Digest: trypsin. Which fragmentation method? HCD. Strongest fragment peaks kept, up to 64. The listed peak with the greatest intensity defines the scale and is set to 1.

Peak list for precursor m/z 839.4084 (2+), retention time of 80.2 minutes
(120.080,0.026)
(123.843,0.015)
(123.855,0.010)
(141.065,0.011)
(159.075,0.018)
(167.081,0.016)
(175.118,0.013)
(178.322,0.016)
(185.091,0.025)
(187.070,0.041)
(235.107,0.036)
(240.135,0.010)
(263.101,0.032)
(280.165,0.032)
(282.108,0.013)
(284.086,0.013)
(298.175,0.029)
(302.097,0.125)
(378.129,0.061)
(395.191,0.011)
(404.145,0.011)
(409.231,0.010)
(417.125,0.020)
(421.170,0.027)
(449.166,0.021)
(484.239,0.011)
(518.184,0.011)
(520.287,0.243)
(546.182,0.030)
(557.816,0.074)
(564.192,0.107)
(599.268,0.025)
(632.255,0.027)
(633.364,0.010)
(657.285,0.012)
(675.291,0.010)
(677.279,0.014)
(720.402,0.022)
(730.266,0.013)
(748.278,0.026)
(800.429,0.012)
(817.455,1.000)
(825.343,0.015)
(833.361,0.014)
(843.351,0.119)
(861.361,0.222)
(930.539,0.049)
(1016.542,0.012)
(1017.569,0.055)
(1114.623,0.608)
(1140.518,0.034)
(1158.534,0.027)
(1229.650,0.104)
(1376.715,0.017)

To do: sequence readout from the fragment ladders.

With a charge of 2+, the precursor at m/z 839.4084 amounts to 1676.802 Da as a neutral molecule.

y ladder, read from the C-terminal end, beginning with water plus a proton (19.018):
y1 175.118: +156.100 = R
y? 520.287: +345.169 = a gap that this step does not resolve
y? 633.364: +113.077 = L/I
y? 720.402: +87.038 = S
y? 817.455: +97.053 = P
y? 930.539: +113.084 = L/I
y? 1017.569: +87.030 = S
y? 1114.623: +97.054 = P
y? 1229.650: +115.027 = D
y? 1376.715: +147.065 = F
How far from the last y ion to MH+? 301.09 = a gap that fits D + W (order open)

For the b series, read from the N-terminus and start from a proton (1.007):
b? 187.070: +186.063 = a gap that fits W, or A + D, or E + G (order open)
b? 302.097: +115.027 = D
b? 449.166: +147.069 = F
b? 564.192: +115.026 = D
b? 748.278: +184.086 = a gap that fits P + S (order open)
b? 861.361: +113.083 = L/I
b? 1158.534: +297.173 = a gap that this step does not resolve

Together the steps give <gap 186.063>DFDPSLPSL<gap 345.169>R, with each open stretch written as its mass. I and L are not distinguished.

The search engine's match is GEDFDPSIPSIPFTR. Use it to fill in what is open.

The gap of 186.063 is GE, calculated 186.064.
The gap of 345.169 is PFT, calculated 345.169.
The whole peptide comes to 1676.805 Da, against 1676.802 measured.

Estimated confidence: confident
Fragment matches:
y7 817.455
y10 1114.623
y4 520.287
b8 861.361
b3 302.097
b8-H2O 843.351
b5 564.192
y11 1229.650
y10^2 557.816
int(DFD) 378.129
y9 1017.569
y8 930.539
b2 187.070
int(DF-CO) 235.107
b11-H2O 1140.518
int(DF) 263.101
int(PSI-H2O) 280.165
b5-H2O 546.182
int(PSI) 298.175
b11 1158.534
a4 421.170
b7 748.278
F immonium 120.080
int(PS) 185.091
y6 720.402
b4 449.166
a2 159.075
y12 1376.715
int(PS-H2O) 167.081
a8 833.361
b3-H2O 284.086
y1 175.118
b7-H2O 730.266
y7-NH3 800.429
y7^2 409.231
y5 633.364